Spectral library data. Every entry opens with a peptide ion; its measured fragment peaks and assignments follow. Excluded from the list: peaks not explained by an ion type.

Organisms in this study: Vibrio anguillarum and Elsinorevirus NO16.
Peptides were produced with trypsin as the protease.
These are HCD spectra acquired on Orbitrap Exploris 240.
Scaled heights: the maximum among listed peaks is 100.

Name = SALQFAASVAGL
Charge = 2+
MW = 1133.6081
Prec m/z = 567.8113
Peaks
776.390 : 6% = b8
758.384 : 9% = b8-18
689.360 : 6% = b7
671.352 : 6% = b7-18
618.326 : 10% = b6
600.314 : 7% = b6-18
590.330 : 4% = a6
547.288 : 11% = b5
529.279 : 8% = b5-18
418.207 : 6% = int. QFAA
400.218 : 15% = b4
382.208 : 5% = b4-18
377.185 : 4% = int. FAAS
347.170 : 9% = int. QFA
329.181 : 6% = int. AASV
313.187 : 7% = int. ALQ
290.150 : 5% = int. FAA
276.134 : 6% = int. QF
272.160 : 15% = b3
260.160 : 24% = y3
258.147 : 9% = int. ASV
248.140 : 3% = int. QF-28
242.150 : 25% = y3-18
240.134 : 10% = int. ASV-18
230.113 : 5% = int. AAS
219.113 : 5% = int. FA
212.103 : 10% = int. AAS-18
189.123 : 100% = y2
187.107 : 13% = int. SV
185.128 : 4% = int. AL
171.113 : 14% = y2-18
159.112 : 11% = int. SV-28
159.076 : 19% = b2
132.102 : 92% = y1
131.081 : 13% = a2
129.066 : 16% = int. AG
120.081 : 5% = immonium F
101.071 : 14% = immonium Q
$$$$
Reliability: 99%